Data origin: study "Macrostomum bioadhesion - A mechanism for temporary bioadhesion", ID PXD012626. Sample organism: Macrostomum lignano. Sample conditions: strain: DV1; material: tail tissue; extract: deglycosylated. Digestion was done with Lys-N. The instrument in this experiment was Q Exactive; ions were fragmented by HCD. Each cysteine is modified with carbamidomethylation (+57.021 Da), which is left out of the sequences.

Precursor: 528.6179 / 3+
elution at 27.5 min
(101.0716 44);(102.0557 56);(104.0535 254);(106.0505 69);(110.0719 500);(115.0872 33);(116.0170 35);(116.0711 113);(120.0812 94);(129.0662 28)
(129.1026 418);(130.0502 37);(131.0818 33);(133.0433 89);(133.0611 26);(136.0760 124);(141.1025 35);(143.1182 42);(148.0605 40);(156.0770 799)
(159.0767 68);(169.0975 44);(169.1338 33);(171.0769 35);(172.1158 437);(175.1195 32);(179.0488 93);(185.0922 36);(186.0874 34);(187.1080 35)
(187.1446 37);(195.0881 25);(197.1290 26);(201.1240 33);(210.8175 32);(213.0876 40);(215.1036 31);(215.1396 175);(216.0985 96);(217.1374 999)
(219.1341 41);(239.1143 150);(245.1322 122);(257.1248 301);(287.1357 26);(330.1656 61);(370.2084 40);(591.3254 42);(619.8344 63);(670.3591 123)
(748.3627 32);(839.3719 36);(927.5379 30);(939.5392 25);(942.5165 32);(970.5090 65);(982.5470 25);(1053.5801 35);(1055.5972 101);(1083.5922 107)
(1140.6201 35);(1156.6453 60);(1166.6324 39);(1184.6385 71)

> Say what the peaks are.
156.0770: y1; 257.1248: y2; 129.0662: y2(2+); 370.2084: y3; 939.5392: y9; 1053.5801: y10; 591.3254: y12(2+); 619.8344: y13(2+); 670.3591: y14(2+); 245.1322: b2; 239.1143: y2-18; 217.1374: a2; 131.0818: TG-28 internal; 159.0767: TG internal; 186.0874: AN internal; 187.1446: IT-28 internal; 197.1290: IT-18 internal; 215.1396: IT internal; 216.0985: NT internal; 287.1357: ANT internal; 104.0535: imm(M); 110.0719: imm(H)

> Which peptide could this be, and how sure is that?
MITGGANTGRVGVITH (almost certain)

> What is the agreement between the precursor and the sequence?
The error is +4.4 ppm, given a calculated m/z of 528.6156.